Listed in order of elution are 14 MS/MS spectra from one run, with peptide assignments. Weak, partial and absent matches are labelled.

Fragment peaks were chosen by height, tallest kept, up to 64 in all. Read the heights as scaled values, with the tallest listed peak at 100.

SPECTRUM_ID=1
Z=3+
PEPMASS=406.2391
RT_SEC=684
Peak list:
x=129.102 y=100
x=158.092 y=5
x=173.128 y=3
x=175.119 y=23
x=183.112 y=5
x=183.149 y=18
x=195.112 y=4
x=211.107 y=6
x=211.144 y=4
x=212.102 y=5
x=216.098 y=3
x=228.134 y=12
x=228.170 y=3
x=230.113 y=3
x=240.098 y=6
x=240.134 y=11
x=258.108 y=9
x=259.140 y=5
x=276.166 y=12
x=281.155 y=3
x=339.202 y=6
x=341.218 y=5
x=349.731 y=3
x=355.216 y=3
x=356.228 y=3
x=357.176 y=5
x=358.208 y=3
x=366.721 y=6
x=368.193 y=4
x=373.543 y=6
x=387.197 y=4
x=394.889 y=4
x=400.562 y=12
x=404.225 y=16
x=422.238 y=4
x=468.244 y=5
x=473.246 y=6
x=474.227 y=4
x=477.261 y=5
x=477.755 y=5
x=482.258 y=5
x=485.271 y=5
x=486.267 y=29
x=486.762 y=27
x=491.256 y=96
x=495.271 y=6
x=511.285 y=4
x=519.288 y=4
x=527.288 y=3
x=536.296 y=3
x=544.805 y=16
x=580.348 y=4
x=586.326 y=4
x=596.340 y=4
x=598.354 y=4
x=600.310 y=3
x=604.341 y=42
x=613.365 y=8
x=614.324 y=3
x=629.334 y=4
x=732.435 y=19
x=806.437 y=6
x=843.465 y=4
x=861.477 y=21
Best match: KVQEKLSQTR
Match confidence: high
Mods: none | Monoisotopic mass: 1215.6935 Da | Backbone bonds with an ion: 9 of 9
Fragment annotation:
- 175.119: y1
- 276.166: y2
- 404.225: y3
- 491.256: y4
- 604.341: y5
- 732.435: y6
- 366.721: y6^2
- 861.477: y7
- 495.271: y8^2
- 544.805: y9^2
- 228.170: b2
- 356.228: b3
- 485.271: b4
- 613.365: b5
- 158.092: y1-NH3
- 259.140: y2-NH3
- 387.197: y3-NH3
- 473.246: y4-H2O
- 474.227: y4-NH3
- 586.326: y5-H2O
- 358.208: y6-NH3^2
- 843.465: y7-H2O
- 422.238: y7-H2O^2
- 486.267: y8-H2O^2
- 486.762: y8-NH3^2
- 536.296: y9-NH3^2
- 211.144: b2-NH3
- 339.202: b3-NH3
- 468.244: b4-NH3
- 596.340: b5-NH3
- 355.216: b6-NH3^2
- 400.562: p-NH3^3
- 212.102: QT-H2O internal
- 216.098: SQ internal
- 228.134: VQ internal
- 230.113: QT internal
- 240.098: QE-H2O internal
- 258.108: QE internal
- 357.176: VQE internal

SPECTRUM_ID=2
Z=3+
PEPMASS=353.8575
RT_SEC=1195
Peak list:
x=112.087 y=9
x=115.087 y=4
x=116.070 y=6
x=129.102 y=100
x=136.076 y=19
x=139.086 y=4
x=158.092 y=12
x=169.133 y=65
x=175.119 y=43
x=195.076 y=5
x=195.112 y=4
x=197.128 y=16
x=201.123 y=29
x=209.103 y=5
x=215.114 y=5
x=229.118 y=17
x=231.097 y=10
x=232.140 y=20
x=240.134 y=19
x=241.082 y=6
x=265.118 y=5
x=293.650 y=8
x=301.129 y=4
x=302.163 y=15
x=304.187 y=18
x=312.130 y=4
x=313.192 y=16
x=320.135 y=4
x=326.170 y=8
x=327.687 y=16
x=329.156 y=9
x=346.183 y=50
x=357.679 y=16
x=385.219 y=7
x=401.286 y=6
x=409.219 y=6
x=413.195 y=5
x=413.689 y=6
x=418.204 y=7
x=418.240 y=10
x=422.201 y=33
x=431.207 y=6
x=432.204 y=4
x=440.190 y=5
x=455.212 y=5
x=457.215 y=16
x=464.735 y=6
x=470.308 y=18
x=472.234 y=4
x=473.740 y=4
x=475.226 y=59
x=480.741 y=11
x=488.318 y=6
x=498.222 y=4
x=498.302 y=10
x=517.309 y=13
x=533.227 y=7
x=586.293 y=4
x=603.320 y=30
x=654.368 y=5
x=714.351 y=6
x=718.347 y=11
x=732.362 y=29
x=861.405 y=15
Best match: VVFQAPNER
Match confidence: fairly high
Mods: none | Monoisotopic mass: 1058.5509 Da | Backbone bonds with an ion: 4 of 8
Fragment annotation:
- 175.119: y1
- 418.204: y3
- 586.293: y5
- 293.650: y5^2
- 714.351: y6
- 357.679: y6^2
- 158.092: y1-NH3
- 472.234: y8-NH3^2
- 112.087: imm R-NH3

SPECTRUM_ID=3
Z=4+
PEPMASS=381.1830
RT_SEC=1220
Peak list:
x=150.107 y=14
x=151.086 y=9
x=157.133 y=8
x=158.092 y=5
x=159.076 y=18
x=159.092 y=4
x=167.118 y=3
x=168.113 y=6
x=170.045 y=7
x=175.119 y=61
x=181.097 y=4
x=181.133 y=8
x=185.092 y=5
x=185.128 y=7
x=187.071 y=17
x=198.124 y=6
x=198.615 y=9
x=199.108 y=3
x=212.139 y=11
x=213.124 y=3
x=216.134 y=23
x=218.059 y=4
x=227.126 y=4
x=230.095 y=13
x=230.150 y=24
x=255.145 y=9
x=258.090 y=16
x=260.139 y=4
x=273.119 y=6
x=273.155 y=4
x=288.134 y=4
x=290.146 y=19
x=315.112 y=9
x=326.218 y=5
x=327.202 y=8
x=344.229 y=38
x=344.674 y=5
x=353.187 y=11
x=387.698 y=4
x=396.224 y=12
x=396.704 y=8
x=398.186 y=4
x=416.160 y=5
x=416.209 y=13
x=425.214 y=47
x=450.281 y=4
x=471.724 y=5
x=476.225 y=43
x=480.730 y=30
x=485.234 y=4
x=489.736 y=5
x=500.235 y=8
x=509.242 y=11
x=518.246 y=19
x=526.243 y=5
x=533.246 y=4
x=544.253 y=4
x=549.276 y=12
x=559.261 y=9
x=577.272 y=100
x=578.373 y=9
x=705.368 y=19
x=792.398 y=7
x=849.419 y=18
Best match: KTPC[+57.0215]GEGSKTWDR
Match confidence: high
Mods: carbamidomethylation on C4 | Monoisotopic mass: 1520.7042 Da | Backbone bonds with an ion: 11 of 12
Fragment annotation:
- 175.119: y1
- 290.146: y2
- 476.225: y3
- 577.272: y4
- 705.368: y5
- 353.187: y5^2
- 792.398: y6
- 396.704: y6^2
- 849.419: y7
- 425.214: y7^2
- 489.736: y8^2
- 518.246: y9^2
- 230.150: b2
- 327.202: b3
- 544.253: b5
- 158.092: y1-NH3
- 273.119: y2-NH3
- 559.261: y4-H2O
- 344.674: y5-NH3^2
- 387.698: y6-H2O^2
- 416.209: y7-H2O^2
- 480.730: y8-H2O^2
- 509.242: y9-H2O^2
- 212.139: b2-H2O
- 213.124: b2-NH3
- 526.243: b5-H2O
- 159.076: GE-CO internal
- 181.097: TP-H2O internal
- 187.071: GE internal
- 198.124: SK-H2O internal
- 199.108: TP internal
- 216.134: SK internal
- 218.059: C[+57.0215]G internal
- 230.095: PC[+57.0215]-CO internal
- 255.145: GSK-H2O internal
- 258.090: PC[+57.0215] internal
- 260.139: TW-CO internal
- 273.155: GSK internal
- 288.134: TW internal
- 315.112: PC[+57.0215]G internal
- 416.160: TPC[+57.0215]G internal
- 159.092: imm W

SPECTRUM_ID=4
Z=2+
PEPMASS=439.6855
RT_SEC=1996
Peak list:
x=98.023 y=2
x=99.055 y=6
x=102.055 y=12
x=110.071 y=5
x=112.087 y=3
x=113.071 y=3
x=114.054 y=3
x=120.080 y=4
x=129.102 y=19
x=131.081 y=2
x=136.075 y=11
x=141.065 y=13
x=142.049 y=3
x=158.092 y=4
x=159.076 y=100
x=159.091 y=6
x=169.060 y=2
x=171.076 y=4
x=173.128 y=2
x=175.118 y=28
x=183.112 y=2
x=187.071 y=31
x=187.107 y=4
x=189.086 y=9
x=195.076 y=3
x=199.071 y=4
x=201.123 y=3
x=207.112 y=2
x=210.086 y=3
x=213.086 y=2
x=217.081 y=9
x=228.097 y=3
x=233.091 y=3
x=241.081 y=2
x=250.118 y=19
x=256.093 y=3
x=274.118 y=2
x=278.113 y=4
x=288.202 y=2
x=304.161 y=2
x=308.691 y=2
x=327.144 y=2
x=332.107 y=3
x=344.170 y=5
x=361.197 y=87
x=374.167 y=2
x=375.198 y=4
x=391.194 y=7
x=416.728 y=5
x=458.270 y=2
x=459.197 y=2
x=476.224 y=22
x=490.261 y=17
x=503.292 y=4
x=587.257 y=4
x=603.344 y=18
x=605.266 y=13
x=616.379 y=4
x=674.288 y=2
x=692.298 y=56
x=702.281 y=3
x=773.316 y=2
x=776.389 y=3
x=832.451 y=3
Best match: DASEDWR
Match confidence: fairly high
Mods: none | Monoisotopic mass: 877.3566 Da | Backbone bonds with an ion: 5 of 6
Fragment annotation:
- 175.118: y1
- 361.197: y2
- 476.224: y3
- 605.266: y4
- 692.298: y5
- 187.071: b2
- 158.092: y1-NH3
- 344.170: y2-NH3
- 459.197: y3-NH3
- 587.257: y4-H2O
- 674.288: y5-H2O
- 169.060: b2-H2O
- 256.093: b3-H2O
- 159.076: a2
- 189.086: SE-CO internal
- 199.071: SE-H2O internal
- 217.081: SE internal
- 332.107: SED internal
- 102.055: imm E
- 112.087: imm R-NH3
- 159.091: imm W

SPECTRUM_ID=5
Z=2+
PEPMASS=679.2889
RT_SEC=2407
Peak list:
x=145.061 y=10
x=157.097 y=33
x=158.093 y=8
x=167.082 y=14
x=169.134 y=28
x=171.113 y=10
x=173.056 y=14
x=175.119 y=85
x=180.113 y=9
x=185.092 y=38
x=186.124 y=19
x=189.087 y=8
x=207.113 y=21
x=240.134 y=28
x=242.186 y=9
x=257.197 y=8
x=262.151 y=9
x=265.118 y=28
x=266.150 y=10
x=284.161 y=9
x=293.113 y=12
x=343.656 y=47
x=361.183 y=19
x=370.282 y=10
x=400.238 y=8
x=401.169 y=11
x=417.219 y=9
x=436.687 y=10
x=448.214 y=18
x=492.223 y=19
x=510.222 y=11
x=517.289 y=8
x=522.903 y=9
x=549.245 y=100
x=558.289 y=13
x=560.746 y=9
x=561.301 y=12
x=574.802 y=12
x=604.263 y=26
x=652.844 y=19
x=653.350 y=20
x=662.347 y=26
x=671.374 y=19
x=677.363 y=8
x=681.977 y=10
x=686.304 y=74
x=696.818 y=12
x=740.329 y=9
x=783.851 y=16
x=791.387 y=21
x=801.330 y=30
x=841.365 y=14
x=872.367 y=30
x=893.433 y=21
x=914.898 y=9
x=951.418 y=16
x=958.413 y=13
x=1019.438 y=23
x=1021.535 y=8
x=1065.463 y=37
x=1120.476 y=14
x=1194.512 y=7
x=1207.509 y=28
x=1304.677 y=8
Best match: YENC[+57.0215]ETISGER
Match confidence: high
Mods: carbamidomethylation on C4 | Monoisotopic mass: 1356.5616 Da | Backbone bonds with an ion: 9 of 10
Fragment annotation:
- 175.119: y1
- 361.183: y3
- 448.214: y4
- 561.301: y5
- 662.347: y6
- 791.387: y7
- 951.418: y8
- 1065.463: y9
- 1194.512: y10
- 293.113: b2
- 158.093: y1-NH3
- 265.118: a2

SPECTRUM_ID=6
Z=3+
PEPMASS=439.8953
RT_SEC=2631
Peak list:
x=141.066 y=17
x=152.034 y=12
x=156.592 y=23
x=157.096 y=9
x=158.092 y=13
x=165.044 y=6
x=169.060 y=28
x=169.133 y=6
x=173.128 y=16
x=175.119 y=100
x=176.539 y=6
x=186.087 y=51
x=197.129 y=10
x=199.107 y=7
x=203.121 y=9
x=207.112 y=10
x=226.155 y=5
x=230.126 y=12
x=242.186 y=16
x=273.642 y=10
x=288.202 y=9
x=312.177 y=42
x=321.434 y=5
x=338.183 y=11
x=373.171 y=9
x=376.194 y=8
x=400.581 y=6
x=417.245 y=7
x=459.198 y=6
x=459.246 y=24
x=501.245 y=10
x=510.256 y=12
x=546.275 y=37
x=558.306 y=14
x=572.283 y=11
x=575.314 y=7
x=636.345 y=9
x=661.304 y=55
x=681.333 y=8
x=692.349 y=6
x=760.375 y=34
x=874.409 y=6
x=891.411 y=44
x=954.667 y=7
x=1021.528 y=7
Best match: GQLKMVDSFHR
Match confidence: high
Mods: none | Monoisotopic mass: 1316.6659 Da | Backbone bonds with an ion: 9 of 10
Fragment annotation:
- 175.119: y1
- 312.177: y2
- 156.592: y2^2
- 459.246: y3
- 230.126: y3^2
- 546.275: y4
- 273.642: y4^2
- 661.304: y5
- 760.375: y6
- 891.411: y7
- 510.256: y8^2
- 186.087: b2
- 558.306: b5
- 572.283: b10^2
- 169.060: b2-NH3
- 158.092: a2
- 242.186: LK internal

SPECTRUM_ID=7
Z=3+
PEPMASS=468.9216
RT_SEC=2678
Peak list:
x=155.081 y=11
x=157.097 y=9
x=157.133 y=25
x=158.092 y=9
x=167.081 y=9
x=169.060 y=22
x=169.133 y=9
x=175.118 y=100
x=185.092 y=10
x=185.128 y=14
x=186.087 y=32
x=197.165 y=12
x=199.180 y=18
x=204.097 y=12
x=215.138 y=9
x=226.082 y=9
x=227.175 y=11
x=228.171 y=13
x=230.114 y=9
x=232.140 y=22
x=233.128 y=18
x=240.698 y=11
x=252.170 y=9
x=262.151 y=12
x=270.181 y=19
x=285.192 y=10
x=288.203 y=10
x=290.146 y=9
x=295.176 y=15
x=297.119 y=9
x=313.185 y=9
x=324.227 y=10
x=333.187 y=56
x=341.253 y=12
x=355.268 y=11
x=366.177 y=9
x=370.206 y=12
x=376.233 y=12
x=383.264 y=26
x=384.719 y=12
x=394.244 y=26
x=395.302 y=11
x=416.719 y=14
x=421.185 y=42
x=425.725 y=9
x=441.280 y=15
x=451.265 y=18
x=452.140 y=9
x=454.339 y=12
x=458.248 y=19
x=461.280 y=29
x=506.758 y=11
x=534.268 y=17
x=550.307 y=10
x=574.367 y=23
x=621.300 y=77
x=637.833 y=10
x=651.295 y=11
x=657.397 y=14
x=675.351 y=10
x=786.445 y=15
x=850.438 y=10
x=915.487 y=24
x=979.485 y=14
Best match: unassigned

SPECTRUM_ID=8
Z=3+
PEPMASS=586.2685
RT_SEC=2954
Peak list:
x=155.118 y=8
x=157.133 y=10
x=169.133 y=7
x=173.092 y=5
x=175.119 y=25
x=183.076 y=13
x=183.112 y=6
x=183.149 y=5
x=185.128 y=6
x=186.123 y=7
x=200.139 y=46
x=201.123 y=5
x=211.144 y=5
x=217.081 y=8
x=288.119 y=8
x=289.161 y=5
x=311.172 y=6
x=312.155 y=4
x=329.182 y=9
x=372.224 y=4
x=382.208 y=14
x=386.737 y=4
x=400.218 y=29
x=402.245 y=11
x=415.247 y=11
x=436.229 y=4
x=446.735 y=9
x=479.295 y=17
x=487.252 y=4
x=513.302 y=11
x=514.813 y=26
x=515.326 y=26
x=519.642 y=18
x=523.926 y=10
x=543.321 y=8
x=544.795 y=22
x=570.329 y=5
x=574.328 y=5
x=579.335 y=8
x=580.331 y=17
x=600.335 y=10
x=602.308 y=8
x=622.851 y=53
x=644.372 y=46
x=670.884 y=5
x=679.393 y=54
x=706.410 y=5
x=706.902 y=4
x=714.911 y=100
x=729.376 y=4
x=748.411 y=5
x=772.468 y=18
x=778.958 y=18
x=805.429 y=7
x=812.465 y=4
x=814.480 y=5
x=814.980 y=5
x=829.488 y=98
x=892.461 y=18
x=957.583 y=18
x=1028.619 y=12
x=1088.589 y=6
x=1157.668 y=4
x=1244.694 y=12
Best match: ATS[+79.9663]DVDPVSGPSKGGFR
Match confidence: fairly high
Alternatives: AT[+79.9663]SDVDPVSGPSKGGFR (very low)
Localization is not certain.
Mods: phosphorylation on S3 | Monoisotopic mass: 1755.7829 Da | Backbone bonds with an ion: 8 of 16
Fragment annotation under the best match:
- 175.119: y1
- 436.229: y4
- 748.411: y7
- 805.429: y8
- 892.461: y9
- 446.735: y9^2
- 1088.589: y11
- 544.795: y11^2
- 602.308: y12^2
- 173.092: b2

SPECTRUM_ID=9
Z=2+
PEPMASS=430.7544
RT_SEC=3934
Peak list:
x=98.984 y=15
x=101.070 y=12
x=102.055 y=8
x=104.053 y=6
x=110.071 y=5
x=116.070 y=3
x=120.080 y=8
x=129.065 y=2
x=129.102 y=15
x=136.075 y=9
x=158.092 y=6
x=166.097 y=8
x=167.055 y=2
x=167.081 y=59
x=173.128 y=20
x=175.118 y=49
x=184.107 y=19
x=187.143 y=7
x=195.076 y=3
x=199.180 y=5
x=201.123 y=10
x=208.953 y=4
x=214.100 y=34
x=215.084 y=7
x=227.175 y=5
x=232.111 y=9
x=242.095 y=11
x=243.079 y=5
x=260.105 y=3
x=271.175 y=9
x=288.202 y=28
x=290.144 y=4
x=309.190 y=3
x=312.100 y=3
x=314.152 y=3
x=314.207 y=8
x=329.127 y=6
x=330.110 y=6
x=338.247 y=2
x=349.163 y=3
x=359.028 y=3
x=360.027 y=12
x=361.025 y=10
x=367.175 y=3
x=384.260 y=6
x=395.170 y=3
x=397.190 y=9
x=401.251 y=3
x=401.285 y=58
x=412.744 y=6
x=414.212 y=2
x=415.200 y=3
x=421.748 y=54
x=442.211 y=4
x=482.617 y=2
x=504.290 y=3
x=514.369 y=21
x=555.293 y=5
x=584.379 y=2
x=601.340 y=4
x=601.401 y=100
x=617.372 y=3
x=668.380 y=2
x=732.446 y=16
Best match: QMSLLLR
Match confidence: high
Mods: none | Monoisotopic mass: 859.4950 Da | Backbone bonds with an ion: 6 of 6
Fragment annotation:
- 175.118: y1
- 288.202: y2
- 401.285: y3
- 514.369: y4
- 601.401: y5
- 732.446: y6
- 260.105: b2
- 158.092: y1-NH3
- 271.175: y2-NH3
- 384.260: y3-NH3
- 584.379: y5-NH3
- 242.095: b2-H2O
- 243.079: b2-NH3
- 329.127: b3-H2O
- 330.110: b3-NH3
- 442.211: b4-H2O
- 555.293: b5-H2O
- 668.380: b6-H2O
- 101.070: a1
- 232.111: a2
- 421.748: p-H2O^2
- 173.128: SL-CO internal
- 199.180: LL-CO internal
- 201.123: SL internal
- 227.175: LL internal
- 314.207: SLL internal
- 104.053: imm M

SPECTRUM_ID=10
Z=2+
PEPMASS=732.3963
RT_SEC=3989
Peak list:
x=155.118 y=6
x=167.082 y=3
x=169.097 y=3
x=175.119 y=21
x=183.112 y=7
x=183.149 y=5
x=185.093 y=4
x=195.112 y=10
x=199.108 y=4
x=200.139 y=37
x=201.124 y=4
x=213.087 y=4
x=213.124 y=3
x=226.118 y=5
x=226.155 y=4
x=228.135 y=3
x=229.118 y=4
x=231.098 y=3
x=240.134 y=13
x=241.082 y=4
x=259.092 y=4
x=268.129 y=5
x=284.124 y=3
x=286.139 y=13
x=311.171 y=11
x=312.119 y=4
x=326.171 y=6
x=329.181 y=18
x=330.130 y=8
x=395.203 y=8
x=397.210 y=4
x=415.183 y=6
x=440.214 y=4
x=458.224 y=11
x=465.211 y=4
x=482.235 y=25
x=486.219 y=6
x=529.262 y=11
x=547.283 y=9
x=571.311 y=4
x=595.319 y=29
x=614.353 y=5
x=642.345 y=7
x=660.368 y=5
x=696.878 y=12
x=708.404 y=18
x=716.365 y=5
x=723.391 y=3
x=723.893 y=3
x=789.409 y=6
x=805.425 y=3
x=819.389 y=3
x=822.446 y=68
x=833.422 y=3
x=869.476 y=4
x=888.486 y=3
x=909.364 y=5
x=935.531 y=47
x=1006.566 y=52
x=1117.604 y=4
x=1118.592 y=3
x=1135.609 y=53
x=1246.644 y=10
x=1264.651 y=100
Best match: no peptide assigned

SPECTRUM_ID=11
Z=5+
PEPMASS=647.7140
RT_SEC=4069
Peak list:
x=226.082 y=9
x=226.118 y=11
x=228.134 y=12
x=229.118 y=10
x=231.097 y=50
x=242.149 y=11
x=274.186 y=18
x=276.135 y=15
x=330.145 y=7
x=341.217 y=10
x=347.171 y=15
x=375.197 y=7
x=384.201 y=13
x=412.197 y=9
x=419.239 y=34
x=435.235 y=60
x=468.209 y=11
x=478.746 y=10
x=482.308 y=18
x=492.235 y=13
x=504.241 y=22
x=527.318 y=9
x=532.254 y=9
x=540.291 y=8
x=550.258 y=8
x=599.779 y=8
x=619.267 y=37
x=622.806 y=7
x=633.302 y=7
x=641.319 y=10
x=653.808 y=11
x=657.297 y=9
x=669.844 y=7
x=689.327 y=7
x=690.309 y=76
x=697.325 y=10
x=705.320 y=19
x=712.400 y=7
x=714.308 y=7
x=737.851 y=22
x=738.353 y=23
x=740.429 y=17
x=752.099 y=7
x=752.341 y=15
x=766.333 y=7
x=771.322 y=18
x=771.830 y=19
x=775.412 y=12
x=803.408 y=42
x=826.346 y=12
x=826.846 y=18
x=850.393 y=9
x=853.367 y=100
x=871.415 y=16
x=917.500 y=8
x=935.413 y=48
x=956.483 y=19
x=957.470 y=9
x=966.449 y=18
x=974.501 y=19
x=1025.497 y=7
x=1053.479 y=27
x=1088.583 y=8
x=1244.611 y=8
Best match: unidentified

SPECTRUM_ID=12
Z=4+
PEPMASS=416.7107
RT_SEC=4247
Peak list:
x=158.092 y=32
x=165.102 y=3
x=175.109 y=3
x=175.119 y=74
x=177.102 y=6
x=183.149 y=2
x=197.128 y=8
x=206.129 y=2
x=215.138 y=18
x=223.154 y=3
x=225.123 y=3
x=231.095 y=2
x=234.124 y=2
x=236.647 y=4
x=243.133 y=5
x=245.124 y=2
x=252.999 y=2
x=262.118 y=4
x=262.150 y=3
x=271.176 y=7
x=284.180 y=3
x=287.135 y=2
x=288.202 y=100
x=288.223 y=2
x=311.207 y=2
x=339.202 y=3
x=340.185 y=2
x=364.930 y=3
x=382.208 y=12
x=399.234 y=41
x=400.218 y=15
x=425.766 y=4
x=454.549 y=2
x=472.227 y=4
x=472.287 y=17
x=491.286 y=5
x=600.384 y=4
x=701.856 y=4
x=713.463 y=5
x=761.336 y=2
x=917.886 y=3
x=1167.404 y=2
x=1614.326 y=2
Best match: GGFC[+57.0215]NFMHLKPISR
Match confidence: high
Mods: carbamidomethylation on C4 | Monoisotopic mass: 1662.8123 Da | Backbone bonds with an ion: 8 of 13
Fragment annotation:
- 175.119: y1
- 262.150: y2
- 472.287: y4
- 236.647: y4^2
- 600.384: y5
- 713.463: y6
- 425.766: y7^2
- 284.180: y7^3
- 491.286: y8^2
- 701.856: y11^2
- 262.118: b3
- 158.092: y1-NH3
- 245.124: y2-NH3
- 234.124: a3

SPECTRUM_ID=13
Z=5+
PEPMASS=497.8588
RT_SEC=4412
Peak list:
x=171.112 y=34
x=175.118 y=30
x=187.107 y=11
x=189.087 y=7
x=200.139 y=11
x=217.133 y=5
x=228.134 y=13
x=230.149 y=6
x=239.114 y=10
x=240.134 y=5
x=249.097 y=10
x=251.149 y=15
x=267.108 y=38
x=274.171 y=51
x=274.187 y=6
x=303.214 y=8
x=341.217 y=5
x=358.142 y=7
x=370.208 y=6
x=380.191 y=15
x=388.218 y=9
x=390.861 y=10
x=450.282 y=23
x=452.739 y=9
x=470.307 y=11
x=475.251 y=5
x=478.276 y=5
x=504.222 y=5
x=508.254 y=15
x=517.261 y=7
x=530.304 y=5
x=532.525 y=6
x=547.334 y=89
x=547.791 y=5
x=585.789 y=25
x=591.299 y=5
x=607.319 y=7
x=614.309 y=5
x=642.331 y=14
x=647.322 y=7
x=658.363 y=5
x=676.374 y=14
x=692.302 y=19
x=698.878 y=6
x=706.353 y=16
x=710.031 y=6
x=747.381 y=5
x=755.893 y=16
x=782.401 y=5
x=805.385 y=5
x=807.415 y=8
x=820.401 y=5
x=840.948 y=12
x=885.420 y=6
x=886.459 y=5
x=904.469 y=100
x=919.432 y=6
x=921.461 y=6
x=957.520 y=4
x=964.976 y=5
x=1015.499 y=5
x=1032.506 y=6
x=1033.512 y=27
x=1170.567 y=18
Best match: no confident match

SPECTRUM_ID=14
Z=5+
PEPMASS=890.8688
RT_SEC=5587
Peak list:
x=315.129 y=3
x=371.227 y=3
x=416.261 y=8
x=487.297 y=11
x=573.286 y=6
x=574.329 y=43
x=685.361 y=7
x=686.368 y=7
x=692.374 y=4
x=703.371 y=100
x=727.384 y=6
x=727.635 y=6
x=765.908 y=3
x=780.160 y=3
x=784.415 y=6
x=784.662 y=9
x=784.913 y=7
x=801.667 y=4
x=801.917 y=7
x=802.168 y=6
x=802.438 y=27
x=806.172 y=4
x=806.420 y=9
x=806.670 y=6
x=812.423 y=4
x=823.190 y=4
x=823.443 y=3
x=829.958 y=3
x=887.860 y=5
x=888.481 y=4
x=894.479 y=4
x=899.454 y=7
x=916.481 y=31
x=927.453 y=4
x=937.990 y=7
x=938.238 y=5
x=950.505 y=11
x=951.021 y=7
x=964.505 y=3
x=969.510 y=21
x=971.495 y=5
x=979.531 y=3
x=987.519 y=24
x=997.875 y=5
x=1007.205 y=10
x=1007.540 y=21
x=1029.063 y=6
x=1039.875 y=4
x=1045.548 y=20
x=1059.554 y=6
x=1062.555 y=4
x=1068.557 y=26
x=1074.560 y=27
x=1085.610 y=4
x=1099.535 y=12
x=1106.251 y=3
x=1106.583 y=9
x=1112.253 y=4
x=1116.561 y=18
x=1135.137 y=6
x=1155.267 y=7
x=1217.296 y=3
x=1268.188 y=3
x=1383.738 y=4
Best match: unknown

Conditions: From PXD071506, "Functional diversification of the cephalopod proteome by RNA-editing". Species in the dataset: Homo sapiens and Doryteuthis pealeii. The study examines how extensive ADAR-mediated RNA editing (protein recoding) in the squid Doryteuthis pealeii reshapes the proteome, covering protein abundance, stability, subcellular localization, post-translational modifications and enzyme activity. It uses multi-protease abundance proteomics, phosphoproteomics and solvent-shift assays, with follow-up functional work on edited variants of the E3 ligase MARCHF5. Enzymatic digestion was performed using trypsin. Precursors were fragmented using HCD; instrument: Orbitrap Exploris 480.